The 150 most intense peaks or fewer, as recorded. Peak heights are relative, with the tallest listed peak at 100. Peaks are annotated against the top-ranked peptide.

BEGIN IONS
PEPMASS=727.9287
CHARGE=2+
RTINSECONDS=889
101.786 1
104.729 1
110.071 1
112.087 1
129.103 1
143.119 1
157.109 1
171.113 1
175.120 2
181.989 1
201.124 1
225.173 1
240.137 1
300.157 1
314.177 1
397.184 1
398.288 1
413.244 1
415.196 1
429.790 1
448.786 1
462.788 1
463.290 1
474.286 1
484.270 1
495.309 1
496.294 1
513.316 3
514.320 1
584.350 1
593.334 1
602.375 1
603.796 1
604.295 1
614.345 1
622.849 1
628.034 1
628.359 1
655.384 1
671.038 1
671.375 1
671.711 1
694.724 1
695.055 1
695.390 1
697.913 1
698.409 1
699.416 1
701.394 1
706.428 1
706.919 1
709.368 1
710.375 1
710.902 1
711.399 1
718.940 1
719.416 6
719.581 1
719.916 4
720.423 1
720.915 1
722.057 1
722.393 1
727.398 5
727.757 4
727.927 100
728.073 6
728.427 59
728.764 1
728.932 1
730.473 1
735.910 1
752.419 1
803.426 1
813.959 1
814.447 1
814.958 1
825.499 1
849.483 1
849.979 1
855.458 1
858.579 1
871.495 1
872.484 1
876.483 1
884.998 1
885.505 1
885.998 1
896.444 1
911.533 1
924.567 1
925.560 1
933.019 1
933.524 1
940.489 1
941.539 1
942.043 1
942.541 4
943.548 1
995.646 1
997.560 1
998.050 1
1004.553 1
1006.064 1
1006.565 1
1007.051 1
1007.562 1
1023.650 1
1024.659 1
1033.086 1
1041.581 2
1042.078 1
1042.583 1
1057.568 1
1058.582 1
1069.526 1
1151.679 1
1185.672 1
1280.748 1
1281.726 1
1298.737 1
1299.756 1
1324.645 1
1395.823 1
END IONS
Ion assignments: 175.120: y1+ +R, 701.394: y6+, 871.495: y8+ +AV, 942.541: y9+ +A, 1057.568: y10+ +D, 1185.672: y11+ +K, 593.334: y11++, 1298.737: y12+ +L, 398.288: b3+ +RLK, 513.316: b4+ +D, 584.350: b5+ +A, 655.384: b6+ +A, 825.499: b8+ +VA, 413.244: b8++, 924.567: b9+ +V, 462.788: b9++, 1023.650: b10+ +V, 1151.679: b11+ +Q, 1280.748: b12+ +E, 157.109: y1-H2O+, 415.196: y3-NH3+, 1281.726: y12-NH3+, 495.309: b4-H2O+, 496.294: b4-NH3+, 995.646: a10+, 719.416: prec-NH3++, 727.927: prec++, 143.119: AV-CO internal, 171.113: AV internal, 112.087: imm(R-NH3), 463.290: b9++ 13C, 514.320: b4+ 13C, 719.916: prec-NH3++ 13C, 720.423: prec-NH3++ 13C2, 728.427: prec++ 13C, 728.932: prec++ 13C2, 943.548: y9+ 13C, 1024.659: b10+ 13C
Candidates, best first:
#1 RLKDAAVAVVQER, probability 99%
Mods: none | Monoisotopic mass: 1453.8365 Da | Precursor mass error: +4.4 ppm | Bonds covered: 12 of 12 | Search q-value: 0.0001 | Protein: Formiminotetrahydrofolate cyclodeaminase (SAMN02745219_02209, A0A1M6I5P9)

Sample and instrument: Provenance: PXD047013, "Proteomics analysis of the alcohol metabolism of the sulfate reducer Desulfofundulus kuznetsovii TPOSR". The biological source of the sample is Desulfofundulus sp. TPOSR. Experimental condition: strain: TPOSR (DSM 110707); genome: GCF_011393055.1; material: cells; treatment: lactate (20 mM) as electron donor; time: mid-exponential phase. Cleavage enzyme: trypsin. Tandem mass spectra were obtained on Orbitrap Exploris 480 by means of HCD fragmentation.